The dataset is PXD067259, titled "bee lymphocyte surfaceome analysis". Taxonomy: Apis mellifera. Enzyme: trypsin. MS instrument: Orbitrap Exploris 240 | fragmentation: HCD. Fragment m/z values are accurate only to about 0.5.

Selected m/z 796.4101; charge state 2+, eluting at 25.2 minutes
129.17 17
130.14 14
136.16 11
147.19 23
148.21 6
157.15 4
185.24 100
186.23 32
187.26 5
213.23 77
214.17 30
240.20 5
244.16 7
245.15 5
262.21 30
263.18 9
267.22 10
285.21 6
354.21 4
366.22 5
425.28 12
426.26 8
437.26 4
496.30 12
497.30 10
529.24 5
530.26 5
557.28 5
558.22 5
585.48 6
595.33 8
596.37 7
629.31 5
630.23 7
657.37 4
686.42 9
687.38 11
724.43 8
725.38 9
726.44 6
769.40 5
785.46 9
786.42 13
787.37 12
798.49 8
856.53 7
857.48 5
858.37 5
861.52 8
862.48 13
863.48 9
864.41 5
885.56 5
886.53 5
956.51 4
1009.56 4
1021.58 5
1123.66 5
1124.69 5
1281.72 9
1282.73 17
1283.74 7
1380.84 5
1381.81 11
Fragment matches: {"147.19": "y1", "262.21": "y2", "425.28": "y3", "496.30": "y4", "595.33": "y5", "724.43": "y6", "861.52": "y7", "213.23": "b2", "129.17": "y1-H2O", "244.16": "y2-H2O", "185.24": "a2", "136.16": "immonium Y"}
Leading candidate: VLVGTNFHEVAYDK - 99%
Modifications: none
Elemental formula: C73H110N18O22
Calculated mass: 1590.8042 Da
Mass error: +0.9 ppm
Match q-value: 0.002
Taxon: Apis mellifera
Residues whose order the peaks leave open: V1-L2, V3-F7